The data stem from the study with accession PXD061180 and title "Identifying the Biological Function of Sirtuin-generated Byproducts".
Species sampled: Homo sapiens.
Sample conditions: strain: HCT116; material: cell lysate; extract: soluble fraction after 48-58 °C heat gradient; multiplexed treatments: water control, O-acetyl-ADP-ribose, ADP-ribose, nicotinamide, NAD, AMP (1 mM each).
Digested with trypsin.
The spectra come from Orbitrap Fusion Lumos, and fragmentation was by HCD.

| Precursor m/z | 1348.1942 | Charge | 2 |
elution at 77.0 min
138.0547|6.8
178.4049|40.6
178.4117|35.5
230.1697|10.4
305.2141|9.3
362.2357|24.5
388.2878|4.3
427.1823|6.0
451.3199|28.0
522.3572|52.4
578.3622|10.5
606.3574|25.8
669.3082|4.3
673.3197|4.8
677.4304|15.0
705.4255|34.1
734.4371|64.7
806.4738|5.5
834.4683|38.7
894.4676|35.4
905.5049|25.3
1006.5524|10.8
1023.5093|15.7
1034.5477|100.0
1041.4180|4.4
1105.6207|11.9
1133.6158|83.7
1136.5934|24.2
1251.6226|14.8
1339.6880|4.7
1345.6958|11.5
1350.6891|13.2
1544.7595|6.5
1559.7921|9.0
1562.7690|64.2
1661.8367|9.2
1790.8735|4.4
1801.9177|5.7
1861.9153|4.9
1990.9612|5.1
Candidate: (tmtpro)-GPFVEAEVPDVDLEC(cam)PDAK(tmtpro), very strong, 99%
Monoisotopic mass: 2694.3708 Da
Precursor mass error: +1.1 ppm
Bonds covered: 15 of 18
Protein: Neuroblast differentiation-associated protein AHNAK (AHNAK, Q09666)
Protein positions: 1819-1837
Ion assignments:
cleaved tag	305.2141
b1	362.2357
int PDVD	427.1823
y1	451.3199
y2	522.3572
a3	578.3622
b3	606.3574
int PDVDLE	669.3082
int PFVEAE	673.3197
a4	677.4304
b4	705.4255
y4	734.4371
a5	806.4738
b5	834.4683
y5	894.4676
b6	905.5049
a7	1006.5524
y6	1023.5093
b7	1034.5477
a8	1105.6207
b8	1133.6158
y7	1136.5934
y8	1251.6226
parent-NH3 2+	1339.6880
b10	1345.6958
y9	1350.6891
y11-H2O	1544.7595
b12	1559.7921
y11	1562.7690
y12	1661.8367
y13	1790.8735
b14	1801.9177
y14	1861.9153
y15	1990.9612